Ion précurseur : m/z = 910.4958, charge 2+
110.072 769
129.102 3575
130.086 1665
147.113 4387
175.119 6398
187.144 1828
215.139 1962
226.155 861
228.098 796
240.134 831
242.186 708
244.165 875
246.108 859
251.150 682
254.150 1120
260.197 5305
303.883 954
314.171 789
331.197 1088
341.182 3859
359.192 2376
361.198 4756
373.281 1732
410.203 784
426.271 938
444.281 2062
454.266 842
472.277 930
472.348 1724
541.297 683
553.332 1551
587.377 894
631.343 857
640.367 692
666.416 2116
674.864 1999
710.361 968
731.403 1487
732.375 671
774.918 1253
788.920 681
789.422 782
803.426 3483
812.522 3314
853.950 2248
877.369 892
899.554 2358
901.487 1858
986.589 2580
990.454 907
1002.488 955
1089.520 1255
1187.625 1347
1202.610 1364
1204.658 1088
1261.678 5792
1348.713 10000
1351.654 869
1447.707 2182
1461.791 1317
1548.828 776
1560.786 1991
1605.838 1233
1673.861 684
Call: LTGSLSGW[Dioxidation]SSPKDVILK (confidence 0.90)
Modified residues: dioxidation on W8
Chemical formula: C81H134N20O27
Monoisotopic mass: 1818.9727 Da
Precursor mass error: +2.4 ppm
Matched intensity: 78%
Bonds covered: 15 of 16
From protein: Aconitate hydratase, mitochondrial (ACO2, Q99798)
Residues: 234-250
Protein's organism: Homo sapiens
Fragment matches: 1348.713 is y12; 1261.678 is y11; 260.197 is y2; 147.113 is y1; 341.182 is b4-18; 129.102 is y1-18; 803.426 is y15(2+); 812.522 is y7; 986.589 is y9; 359.192 is b4; 899.554 is y8; 853.950 is y16(2+); 1447.707 is b14; 666.416 is int PKDVIL; 444.281 is a5; 674.864 is y12(2+); 1560.786 is b15; 215.139 is b2; 901.487 is precursor-18(2+); 187.144 is a2; 373.281 is y3; 472.348 is y4; 130.086 is y1-17; 553.332 is int PKDVI; 731.403 is y13(2+); 1187.625 is y10-17; 1461.791 is y13; 774.918 is y14(2+); 1605.838 is y15; 254.150 is b3-18; 1204.658 is y10; 331.197 is a4; 472.277 is b5; 990.454 is b10-18; 587.377 is y5; 244.165 is a3; 226.155 is int PK; 246.108 is int TGS; 631.343 is y11(2+); 454.266 is b5-18; 228.098 is int TGS-18; 1548.828 is y14; 242.186 is y2-18; 1673.861 is b16; 541.297 is b6-18

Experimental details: Organism: Homo sapiens. Conditions of this sample: material: right atrium biopsy; clinical group: mitral valve regurgitation; fraction: 6. The proteins had been digested by trypsin. The peptide ions were fragmented by HCD; the mass spectrometer was Q Exactive.